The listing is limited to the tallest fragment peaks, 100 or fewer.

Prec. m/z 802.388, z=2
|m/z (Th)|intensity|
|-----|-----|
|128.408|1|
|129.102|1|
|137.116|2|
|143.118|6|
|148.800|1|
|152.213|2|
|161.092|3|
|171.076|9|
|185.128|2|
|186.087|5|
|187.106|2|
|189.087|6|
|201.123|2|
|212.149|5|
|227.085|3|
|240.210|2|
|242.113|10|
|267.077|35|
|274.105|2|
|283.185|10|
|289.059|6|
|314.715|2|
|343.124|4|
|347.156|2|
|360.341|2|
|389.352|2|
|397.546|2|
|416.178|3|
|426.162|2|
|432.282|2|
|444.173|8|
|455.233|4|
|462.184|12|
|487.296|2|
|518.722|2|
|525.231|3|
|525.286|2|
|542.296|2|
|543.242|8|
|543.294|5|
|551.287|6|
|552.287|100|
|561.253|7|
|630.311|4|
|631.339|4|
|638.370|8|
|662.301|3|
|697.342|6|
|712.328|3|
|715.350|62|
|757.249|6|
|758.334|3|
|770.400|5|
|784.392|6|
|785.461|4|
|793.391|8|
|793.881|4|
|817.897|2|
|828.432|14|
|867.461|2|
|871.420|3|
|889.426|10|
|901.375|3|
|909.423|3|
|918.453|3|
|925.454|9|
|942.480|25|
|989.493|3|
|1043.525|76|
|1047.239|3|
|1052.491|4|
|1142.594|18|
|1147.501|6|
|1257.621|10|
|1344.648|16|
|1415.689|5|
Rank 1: TSASDVTNIYPGDAGK(+8.01), probability 99%
Modified residues: a heavy SILAC label on K16
Elemental formula: C61[13C]6H106N16[15N]2O27
Monoisotopic mass: 1602.7617 Da
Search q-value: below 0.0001
Organism: Homo sapiens
Residues the ladder does not order: T1-S2, G12-D13, G15-K16
Labelled peaks: 137.116 y1-H2O | 161.092 a2 | 171.076 b2-H2O | 189.087 b2 | 201.123 internal-VT | 212.149 y2 | 242.113 b3-H2O | 274.105 internal-ASD | 283.185 y3 | 347.156 b4 | 444.173 b5-H2O | 455.233 y5 | 462.184 b5 | 543.242 b6-H2O | 552.287 y6 | 561.253 b6 | 662.301 b7 | 697.342 y7-H2O | 715.350 y7 | 758.334 b8-H2O | 793.391 precursor-H2O 2+ | 793.881 precursor-NH3 2+ | 828.432 y8 | 871.420 b9-H2O | 889.426 b9 | 925.454 y9-NH3 | 942.480 y9 | 1043.525 y10 | 1052.491 b10 | 1142.594 y11 | 1257.621 y12 | 1344.648 y13 | 1415.689 y14

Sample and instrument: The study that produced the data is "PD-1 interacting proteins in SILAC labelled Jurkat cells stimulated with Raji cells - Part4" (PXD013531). Sample: Homo sapiens. Conditions of this sample: strain: Jurkat T cells with heavy-labelled Raji B cells; material: PD-1-OST affinity-purified complexes from cell lysate; extract: Strep-Tactin affinity purification. Protein digestion was performed with trypsin. Acquired on Orbitrap Fusion Lumos. Where isotope peaks gave a fragment's charge, it was converted to its singly charged m/z.